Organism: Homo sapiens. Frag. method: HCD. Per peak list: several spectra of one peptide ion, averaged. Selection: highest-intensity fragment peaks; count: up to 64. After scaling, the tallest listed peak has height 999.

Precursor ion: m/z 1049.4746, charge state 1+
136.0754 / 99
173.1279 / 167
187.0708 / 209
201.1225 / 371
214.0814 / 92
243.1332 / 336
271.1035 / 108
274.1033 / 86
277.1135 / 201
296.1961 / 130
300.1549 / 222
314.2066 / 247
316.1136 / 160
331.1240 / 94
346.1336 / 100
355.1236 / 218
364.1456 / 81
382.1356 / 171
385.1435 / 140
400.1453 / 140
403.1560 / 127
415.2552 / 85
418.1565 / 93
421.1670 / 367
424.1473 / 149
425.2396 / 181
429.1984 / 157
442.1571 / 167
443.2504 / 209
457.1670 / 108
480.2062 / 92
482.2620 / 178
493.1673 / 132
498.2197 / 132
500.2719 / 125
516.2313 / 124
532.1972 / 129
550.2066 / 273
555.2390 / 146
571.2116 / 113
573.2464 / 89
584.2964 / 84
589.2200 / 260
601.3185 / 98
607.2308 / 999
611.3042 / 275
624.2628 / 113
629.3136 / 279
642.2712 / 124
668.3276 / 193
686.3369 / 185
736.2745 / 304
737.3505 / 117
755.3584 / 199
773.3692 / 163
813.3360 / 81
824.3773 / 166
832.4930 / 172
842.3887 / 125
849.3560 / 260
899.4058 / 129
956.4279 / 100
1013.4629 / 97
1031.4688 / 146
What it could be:
1. SLLEGEGSSGGG (very strong)
Modified residues: none
Theoretical neutral mass: 1048.4673 Da
Explained intensity: 66%
Protein: Keratin, type I cytoskeletal 10 (KRT10, P13645)
Location: 451-462
Taxon: Homo sapiens
Stretches of unproven order: S1-L2, S9-G12
What each peak is:
173.1279  a2
187.0708  int EG
201.1225  b2
243.1332  int LE
274.1033  int EGS
277.1135  y4
300.1549  int LEG
314.2066  b3
316.1136  int EGE
331.1240  int GEGS
364.1456  y5
403.1560  y6-H2O
415.2552  a4
421.1670  y6
429.1984  int LEGE
443.2504  b4
500.2719  b5
532.1972  y7-H2O
550.2066  y7
589.2200  y8-H2O
601.3185  a6
607.2308  y8
611.3042  b6-H2O
629.3136  b6
668.3276  b7-H2O
686.3369  b7
736.2745  y9
755.3584  b8-H2O
773.3692  b8
842.3887  b9-H2O
849.3560  y10
899.4058  b10-H2O
956.4279  b11-H2O
1031.4688  precursor-H2O